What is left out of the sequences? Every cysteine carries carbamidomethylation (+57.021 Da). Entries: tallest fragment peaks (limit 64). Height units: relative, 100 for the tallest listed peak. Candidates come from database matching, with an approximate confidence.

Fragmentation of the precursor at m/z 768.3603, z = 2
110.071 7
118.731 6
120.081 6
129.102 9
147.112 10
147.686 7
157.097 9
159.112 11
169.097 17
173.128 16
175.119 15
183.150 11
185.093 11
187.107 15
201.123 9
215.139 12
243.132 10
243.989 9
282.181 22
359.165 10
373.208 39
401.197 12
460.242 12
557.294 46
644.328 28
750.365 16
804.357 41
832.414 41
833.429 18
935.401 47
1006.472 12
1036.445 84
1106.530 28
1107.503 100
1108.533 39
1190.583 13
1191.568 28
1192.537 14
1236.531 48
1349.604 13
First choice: VSLEATMCSPSPEK 99%
Modifications: only the fixed ones; Monoisotopic mass: 1534.7007 Da; Precursor error: +3.5 ppm; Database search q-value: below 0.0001; Protein match: Acyl-CoA:cholesterol acyltransferase alpha ACAT1-alpha (ACAT1A, S8F524); Taxon: Toxoplasma gondii; Order not fixed by the main ion series: V1-S2, P12-E13
Matched peaks: y1-H2O = 129.102 | y1 = 147.112 | internal-SP-CO = 157.097 | a2 = 159.112 | b2-H2O = 169.097 | internal-SL-CO = 173.128 | internal-SP = 185.093 | b2 = 187.107 | internal-SL = 201.123 | internal-LE-CO = 215.139 | internal-LE = 243.132 | b3-H2O = 282.181 | y3 = 373.208 | y4 = 460.242 | y5 = 557.294 | y6 = 644.328 | y7 = 804.357 | y8 = 935.401 | y9 = 1036.445 | y10 = 1107.503 | y11 = 1236.531 | y12 = 1349.604

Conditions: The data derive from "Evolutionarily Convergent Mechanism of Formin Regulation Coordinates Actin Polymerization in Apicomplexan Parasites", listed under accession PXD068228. Sampled organism(s): Toxoplasma gondii ME49. Sample details: strain: ME49; extract: in-gel tryptic digest. Protein cleavage by trypsin. The spectra were recorded on Orbitrap Eclipse.